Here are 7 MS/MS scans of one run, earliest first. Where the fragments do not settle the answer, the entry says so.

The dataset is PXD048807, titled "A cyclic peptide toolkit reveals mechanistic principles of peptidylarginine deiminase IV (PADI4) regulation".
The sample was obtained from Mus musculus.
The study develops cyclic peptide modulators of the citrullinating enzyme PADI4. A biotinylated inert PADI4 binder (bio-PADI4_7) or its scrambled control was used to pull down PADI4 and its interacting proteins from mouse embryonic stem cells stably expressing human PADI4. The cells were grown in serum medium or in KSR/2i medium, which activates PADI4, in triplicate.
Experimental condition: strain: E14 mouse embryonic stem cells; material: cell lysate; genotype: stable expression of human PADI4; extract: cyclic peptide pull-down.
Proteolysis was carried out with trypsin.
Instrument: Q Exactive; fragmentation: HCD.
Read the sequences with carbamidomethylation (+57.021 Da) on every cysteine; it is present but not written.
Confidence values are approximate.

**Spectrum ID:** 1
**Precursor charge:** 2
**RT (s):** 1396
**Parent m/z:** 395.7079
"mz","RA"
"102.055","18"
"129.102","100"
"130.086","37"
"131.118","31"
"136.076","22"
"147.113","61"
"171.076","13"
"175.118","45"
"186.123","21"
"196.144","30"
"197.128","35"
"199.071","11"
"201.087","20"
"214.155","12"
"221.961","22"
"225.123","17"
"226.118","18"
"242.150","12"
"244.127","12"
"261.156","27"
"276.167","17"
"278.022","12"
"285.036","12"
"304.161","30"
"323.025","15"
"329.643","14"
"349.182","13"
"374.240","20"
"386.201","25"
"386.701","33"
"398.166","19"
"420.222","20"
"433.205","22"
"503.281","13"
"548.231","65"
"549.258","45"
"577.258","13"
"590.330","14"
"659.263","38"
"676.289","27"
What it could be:
1) QIEASSR, more likely than not, 80%
2) QSAELNK with an M+1 precursor, less likely, 15%
Precursor neutral mass: 789.401 Da
Marked peaks for the first candidate: imm. E 102.055; y1 175.118; a2 214.155; b2-17 225.123; b2 242.150; y3 349.182; precursor-18^2 386.701; y4 420.222; y5 549.258

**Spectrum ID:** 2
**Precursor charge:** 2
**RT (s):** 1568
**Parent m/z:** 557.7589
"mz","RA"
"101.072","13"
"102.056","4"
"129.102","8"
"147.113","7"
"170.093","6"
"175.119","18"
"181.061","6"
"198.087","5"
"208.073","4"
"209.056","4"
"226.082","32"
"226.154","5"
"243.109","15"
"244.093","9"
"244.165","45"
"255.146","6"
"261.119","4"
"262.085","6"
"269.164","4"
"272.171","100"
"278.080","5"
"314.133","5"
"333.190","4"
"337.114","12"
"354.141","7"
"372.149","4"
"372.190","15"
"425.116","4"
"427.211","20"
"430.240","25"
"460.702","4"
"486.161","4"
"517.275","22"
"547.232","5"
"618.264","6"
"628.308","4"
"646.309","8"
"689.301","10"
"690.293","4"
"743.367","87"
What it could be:
1) ENQPESPSAR, almost certain, 99%
PTMs: none
Precursor mass error: -1.6 ppm
Precursor neutral mass: 1113.503 Da
Marked peaks: imm. Q 101.072; a1 102.056; y1 175.119; b2-18 226.082; internal NQ 243.109; b2 244.093; internal PES 314.133; y3 333.190; b3-18 354.141; b3 372.149; y7^2 372.190; y8-18^2 427.211; y4 430.240; y5 517.275; y6-18 628.308; y6 646.309; y7 743.367

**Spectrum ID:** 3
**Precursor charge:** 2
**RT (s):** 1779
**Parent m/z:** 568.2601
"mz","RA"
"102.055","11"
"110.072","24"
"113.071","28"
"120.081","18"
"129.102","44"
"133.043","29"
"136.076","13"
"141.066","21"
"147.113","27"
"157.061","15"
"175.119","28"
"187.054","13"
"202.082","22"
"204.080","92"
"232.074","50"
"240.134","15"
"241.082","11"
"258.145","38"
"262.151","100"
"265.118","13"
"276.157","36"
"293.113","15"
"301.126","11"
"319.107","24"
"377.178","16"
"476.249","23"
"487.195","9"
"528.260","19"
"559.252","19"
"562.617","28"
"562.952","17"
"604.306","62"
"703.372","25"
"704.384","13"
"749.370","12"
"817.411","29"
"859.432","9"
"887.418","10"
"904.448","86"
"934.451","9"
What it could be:
1) CASNVQVDSR, almost certain, 99%
PTMs: only the fixed ones
Precursor mass error: -2.7 ppm
Precursor neutral mass: 1134.506 Da
Marked peaks: a1 133.043; y1 175.119; internal SN 202.082; a2 204.080; b2 232.074; y2 262.151; b3 319.107; y3 377.178; y4 476.249; precursor-18^2 559.252; y5 604.306; y6 703.372; y7 817.411; y8-17 887.418; y8 904.448

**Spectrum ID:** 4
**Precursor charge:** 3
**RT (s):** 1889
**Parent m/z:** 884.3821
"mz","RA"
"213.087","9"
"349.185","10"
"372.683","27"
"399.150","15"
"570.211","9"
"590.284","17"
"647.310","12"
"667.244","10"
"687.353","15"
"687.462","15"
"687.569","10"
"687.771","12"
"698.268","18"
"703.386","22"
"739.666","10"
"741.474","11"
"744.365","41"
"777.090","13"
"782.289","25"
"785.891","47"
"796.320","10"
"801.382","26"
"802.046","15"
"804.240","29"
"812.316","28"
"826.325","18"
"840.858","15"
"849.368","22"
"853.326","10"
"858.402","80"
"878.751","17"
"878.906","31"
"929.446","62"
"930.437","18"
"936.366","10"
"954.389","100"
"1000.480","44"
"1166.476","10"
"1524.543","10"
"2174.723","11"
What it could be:
1) ASHGEGSGEAAPDGEGNQAAGGPGPGSSSR, highly likely, 90%
PTMs: none
Precursor mass error: +0.2 ppm
Precursor neutral mass: 2650.124 Da
Marked peaks: internal PD 213.087; y3 349.185; y8^2 372.683; internal PDGE 399.150; internal PDGEGN 570.211; y6 590.284; y7 647.310; y8 744.365; y9 801.382; b9 812.316; b18^2 826.325; y19-17^2 840.858; y19^2 849.368; b19-17^2 853.326; y10 858.402; y11 929.446; b11-18 936.366; b11 954.389; y12 1000.480; b13 1166.476

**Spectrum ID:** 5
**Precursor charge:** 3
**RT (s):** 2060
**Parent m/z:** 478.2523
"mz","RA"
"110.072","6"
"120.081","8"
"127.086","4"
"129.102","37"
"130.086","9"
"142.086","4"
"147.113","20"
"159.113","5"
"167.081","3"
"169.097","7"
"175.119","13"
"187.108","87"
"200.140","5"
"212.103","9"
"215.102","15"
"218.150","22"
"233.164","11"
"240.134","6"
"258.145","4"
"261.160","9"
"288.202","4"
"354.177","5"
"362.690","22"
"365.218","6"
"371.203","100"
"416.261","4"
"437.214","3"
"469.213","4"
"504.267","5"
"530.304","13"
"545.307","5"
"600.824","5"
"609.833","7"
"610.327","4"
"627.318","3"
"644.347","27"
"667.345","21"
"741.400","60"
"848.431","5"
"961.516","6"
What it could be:
1) VDEKLESKDIEK, highly likely, 90%
PTMs: none
Precursor mass error: -7.4 ppm
Precursor neutral mass: 1431.735 Da
Marked peaks: y1-18 129.102; y1-17 130.086; y1 147.113; a2 187.108; b2 215.102; y2-18 258.145; y4 504.267; y9^2 545.307; y10-18^2 600.824; y10^2 609.833; y11^2 667.345; y7 848.431; y8 961.516

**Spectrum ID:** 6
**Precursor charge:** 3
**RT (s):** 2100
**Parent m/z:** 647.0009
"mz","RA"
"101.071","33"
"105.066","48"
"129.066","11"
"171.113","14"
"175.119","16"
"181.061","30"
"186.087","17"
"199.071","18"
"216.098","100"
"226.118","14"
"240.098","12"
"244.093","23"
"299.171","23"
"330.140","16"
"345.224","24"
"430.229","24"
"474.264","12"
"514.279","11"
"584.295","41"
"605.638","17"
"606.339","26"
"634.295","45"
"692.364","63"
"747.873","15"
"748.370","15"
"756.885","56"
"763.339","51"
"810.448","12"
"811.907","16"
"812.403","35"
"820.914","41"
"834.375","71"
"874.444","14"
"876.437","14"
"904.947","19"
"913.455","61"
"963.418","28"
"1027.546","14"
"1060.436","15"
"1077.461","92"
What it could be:
1) IGQQEGDAISERPKPGEK, highly likely, 90%
PTMs: none
Precursor mass error: +0.1 ppm
Precursor neutral mass: 1937.981 Da
Marked peaks: imm. Q 101.071; b2 171.113; internal GQ 186.087; internal GDA 244.093; b3 299.171; y4 430.229; y9^2 514.279; y11^2 606.339; b12-17^2 634.295; y13^2 692.364; y14-18^2 747.873; y14-17^2 748.370; y14^2 756.885; y15-18^2 811.907; y15-17^2 812.403; y15^2 820.914; y16-17^2 876.437; y17-17^2 904.947; y17^2 913.455; y9 1027.546

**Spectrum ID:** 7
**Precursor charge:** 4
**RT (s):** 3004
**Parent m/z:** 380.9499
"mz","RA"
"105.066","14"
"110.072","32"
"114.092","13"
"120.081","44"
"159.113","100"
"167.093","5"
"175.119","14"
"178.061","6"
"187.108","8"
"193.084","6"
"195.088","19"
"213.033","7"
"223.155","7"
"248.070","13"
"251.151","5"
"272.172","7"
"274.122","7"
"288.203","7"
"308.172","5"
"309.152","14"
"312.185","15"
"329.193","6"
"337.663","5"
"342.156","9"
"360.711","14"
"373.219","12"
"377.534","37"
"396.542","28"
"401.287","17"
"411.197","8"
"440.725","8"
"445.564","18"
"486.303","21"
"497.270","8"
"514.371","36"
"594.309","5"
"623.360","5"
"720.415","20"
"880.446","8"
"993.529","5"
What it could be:
1) SVFGHICPHLTPR, almost certain, 99%
PTMs: only the fixed ones
Precursor mass error: -0.9 ppm
Precursor neutral mass: 1519.770 Da
Marked peaks: imm. H 110.072; imm. F 120.081; a2 159.113; internal GH-28 167.093; y1 175.119; b2 187.108; internal GH 195.088; internal HI-28 223.155; internal HI 251.151; y2 272.172; internal IC 274.122; internal GHI 308.172; y5^2 312.185; internal FGH 342.156; y6^2 360.711; y3 373.219; y9^3 377.534; y10^3 396.542; y7^2 440.725; y11^3 445.564; y4 486.303; y8^2 497.270; y10^2 594.309; y5 623.360; y6 720.415; y7 880.446; y8 993.529